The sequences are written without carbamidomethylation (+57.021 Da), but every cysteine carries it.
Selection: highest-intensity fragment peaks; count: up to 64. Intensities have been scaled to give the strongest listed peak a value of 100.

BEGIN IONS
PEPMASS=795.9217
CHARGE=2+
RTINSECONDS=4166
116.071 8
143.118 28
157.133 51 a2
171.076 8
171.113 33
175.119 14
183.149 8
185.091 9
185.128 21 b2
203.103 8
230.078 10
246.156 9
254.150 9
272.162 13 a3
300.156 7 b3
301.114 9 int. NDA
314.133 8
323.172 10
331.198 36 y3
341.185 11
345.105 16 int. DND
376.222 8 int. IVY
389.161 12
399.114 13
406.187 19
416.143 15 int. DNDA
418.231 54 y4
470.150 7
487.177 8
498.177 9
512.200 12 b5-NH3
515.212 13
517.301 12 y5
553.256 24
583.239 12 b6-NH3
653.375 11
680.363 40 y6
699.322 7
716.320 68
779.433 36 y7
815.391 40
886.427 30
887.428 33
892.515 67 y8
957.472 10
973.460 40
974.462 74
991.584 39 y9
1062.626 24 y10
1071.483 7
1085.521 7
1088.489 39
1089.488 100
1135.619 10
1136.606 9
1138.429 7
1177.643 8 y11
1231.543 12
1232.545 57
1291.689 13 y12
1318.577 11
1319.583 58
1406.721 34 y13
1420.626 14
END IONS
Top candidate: AIDNDAVIVYVSPSK [0.99]
Chemical formula: C71H115N17O24
Monoisotopic mass: 1589.8301 Da
Precursor error: -0.8 ppm
Matched intensity: 36%
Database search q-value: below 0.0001

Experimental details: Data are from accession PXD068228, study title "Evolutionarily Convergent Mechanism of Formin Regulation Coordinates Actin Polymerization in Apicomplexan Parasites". The material is from Toxoplasma gondii ME49. Sample details: strain: ME49; extract: in-gel tryptic digest. Digested with trypsin. Instrument = Orbitrap Eclipse.